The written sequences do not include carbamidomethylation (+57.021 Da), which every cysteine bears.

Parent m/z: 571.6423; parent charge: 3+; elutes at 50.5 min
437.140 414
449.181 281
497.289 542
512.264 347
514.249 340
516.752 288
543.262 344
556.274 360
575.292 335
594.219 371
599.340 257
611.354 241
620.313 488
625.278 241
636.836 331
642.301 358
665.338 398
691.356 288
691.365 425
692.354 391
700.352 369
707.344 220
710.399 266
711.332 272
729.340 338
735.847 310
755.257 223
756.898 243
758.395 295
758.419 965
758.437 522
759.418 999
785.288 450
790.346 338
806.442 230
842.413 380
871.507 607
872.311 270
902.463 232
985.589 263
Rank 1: TVIQDGDLIFIVHDK (99%)
Monoisotopic mass: 1711.9145 Da | Precursor mass error: -5.5 ppm | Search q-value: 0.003 | Source protein: tRNA (adenine(58)-N(1))-methyltransferase catalytic subunit TRM61 C-terminal domain-containing protein (NEF87_004049, A0ABY6HYX8) | Order taken from the database: Q4-D7, I11-K15
Peak identities: 611.354 y5, 758.419 y6, 871.507 y7, 700.352 y12++, 756.898 y13++, 806.442 y14++, 729.340 b7, 842.413 b8, 691.356 y12-H2O++, 711.332 b7-H2O, 497.289 internal-FIVH

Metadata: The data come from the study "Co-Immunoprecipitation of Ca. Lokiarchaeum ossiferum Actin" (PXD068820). The sample was sourced from Candidatus Lokiarchaeum ossiferum. Experimental condition: material: formaldehyde-crosslinked cell lysate; treatment: IgG beads (control); extract: immunoprecipitation, on-bead digest. Enzyme used for proteolysis: trypsin. Mass spectrometer used: timsTOF HT.